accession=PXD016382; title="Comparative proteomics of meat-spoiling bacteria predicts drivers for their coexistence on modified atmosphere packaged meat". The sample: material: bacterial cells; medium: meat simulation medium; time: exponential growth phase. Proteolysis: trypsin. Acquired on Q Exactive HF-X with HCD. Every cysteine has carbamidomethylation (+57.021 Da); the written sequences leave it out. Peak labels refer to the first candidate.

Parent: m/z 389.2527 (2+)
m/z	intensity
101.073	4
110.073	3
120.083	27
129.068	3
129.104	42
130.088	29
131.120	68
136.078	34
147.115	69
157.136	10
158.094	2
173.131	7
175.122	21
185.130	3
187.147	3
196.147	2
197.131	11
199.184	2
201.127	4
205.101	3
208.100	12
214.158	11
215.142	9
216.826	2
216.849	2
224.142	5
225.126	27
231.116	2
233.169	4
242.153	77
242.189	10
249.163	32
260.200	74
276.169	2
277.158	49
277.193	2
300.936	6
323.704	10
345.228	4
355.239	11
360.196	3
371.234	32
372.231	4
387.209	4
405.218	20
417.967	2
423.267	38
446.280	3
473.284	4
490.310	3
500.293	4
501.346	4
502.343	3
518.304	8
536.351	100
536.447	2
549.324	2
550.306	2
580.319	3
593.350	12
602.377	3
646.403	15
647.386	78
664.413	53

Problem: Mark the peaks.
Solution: y1 = 147.12, y2 = 260.20, y6 = 664.41, b2 = 201.13, b4 = 405.22, b5 = 518.30, y1-H2O = 129.10, y1-NH3 = 130.09, y2-H2O = 242.19, y4-H2O = 502.34, y6-H2O = 646.40, y6-NH3 = 647.39, y6-H2O++ = 323.70, b4-H2O = 387.21, b5-H2O = 500.29, a2 = 173.13, a5 = 490.31, imm. F = 120.08

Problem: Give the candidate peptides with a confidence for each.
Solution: LSGFLLK
ID confidence: fairly confident